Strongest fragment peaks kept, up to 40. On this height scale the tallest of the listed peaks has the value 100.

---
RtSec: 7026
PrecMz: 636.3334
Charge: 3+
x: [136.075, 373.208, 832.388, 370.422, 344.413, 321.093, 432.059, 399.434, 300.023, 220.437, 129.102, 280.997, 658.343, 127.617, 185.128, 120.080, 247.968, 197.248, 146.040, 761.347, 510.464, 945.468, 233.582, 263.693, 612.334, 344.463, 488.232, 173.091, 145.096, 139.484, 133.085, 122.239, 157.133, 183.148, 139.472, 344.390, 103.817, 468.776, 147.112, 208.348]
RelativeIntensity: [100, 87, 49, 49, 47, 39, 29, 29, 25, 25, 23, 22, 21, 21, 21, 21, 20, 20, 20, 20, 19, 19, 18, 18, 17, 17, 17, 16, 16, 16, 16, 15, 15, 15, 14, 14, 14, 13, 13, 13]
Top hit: ATLDTLALYLACGIDPEK (high, 90%)
Modifications: none; Precursor mass error: +1.4 ppm; Intensity explained: 38%; Neutral mass: 1905.978 Da
Peak identities:
y1-H2O: 129.10
imm. Y: 136.08
a2: 145.10
y1: 147.11
b2: 173.09
y3: 373.21
y4: 488.23
y6: 658.34
y7: 761.35
y8: 832.39
y9: 945.47

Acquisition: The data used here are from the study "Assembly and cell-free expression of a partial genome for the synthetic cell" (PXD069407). A multicistronic plasmid carrying several genes relevant to a synthetic cell, forming a partial minimal genome, was expressed in the recombinant PURE cell-free system. Protease used: trypsin. The experiment used Q Exactive as its mass spectrometer.